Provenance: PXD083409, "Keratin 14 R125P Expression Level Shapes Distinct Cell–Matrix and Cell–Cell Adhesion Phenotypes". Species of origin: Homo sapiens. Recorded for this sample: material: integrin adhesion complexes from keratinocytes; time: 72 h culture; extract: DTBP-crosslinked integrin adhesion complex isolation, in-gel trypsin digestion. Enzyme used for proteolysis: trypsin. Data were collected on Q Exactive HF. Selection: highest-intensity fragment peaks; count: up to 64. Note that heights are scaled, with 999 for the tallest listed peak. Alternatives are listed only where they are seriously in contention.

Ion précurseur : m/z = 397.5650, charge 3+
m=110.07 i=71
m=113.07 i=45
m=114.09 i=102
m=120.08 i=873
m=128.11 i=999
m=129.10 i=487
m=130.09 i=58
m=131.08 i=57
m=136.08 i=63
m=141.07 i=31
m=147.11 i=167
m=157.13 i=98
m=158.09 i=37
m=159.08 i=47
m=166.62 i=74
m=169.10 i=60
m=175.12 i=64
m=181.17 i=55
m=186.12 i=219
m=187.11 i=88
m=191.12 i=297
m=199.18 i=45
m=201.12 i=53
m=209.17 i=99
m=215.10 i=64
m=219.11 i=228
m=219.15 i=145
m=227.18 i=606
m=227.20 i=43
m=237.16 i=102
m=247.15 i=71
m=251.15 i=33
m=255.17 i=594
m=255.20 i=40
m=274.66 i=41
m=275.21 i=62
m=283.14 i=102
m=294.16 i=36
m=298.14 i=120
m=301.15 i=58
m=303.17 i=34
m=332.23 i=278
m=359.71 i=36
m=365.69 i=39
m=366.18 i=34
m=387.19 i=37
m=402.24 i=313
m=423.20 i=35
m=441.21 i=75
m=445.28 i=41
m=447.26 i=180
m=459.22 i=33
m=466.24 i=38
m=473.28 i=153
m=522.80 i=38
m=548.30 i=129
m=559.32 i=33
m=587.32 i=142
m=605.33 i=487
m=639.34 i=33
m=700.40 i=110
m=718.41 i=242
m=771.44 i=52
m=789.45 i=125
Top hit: [Acetyl]-LVFALGTDGKK 85%
PTMs: acetylation on the N-terminus | Calculated monoisotopic mass: 1189.6707 Da | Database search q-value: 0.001 | Protein: Laminin subunit alpha-3 (LAMA3, Q16787)
Explained peaks: immonium F = 120.08; a1 = 128.11; y1-H2O = 129.10; y1-NH3 = 130.09; int(GT-CO) = 131.08; int(GT-H2O) = 141.07; y1 = 147.11; int(GT) = 159.08; y3++ = 166.62; int(GK) = 186.12; int(FA-CO) = 191.12; int(FA) = 219.11; int(VF-CO) = 219.15; a2 = 227.18; b2-H2O = 237.16; int(VF) = 247.15; b2 = 255.17; y5++ = 274.66; y2 = 275.21; y6-H2O++ = 294.16; int(DGK) = 301.15; y6++ = 303.17; y3 = 332.23; y7++ = 359.71; int(LGTD) = 387.19; b3 = 402.24; a4 = 445.28; y4 = 447.26; b4 = 473.28; b10++ = 522.80; y5 = 548.30; y6-H2O = 587.32; y6 = 605.33; y7-H2O = 700.40; y7 = 718.41; y8-H2O = 771.44; y8 = 789.45